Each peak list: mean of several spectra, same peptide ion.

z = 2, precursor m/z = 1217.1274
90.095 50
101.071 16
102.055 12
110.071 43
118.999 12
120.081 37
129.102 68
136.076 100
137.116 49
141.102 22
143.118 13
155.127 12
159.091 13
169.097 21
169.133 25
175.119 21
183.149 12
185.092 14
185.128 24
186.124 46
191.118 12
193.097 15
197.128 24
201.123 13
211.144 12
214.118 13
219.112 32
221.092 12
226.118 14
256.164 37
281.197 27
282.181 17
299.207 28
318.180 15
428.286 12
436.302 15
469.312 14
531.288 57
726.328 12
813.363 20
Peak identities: 175.12: y1 +R | 531.29: y5 | 186.12: b2 +GK | 299.21: b3 +I | 469.31: b5 +IG | 169.10: b2-NH3 | 281.20: b3-H2O | 282.18: b3-NH3
What it could be:
- GKIIGIDLGTTNSCVAIMDGTTPR (0.60)

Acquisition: Sampled organism(s): Escherichia coli. Fragmentation used: HCD.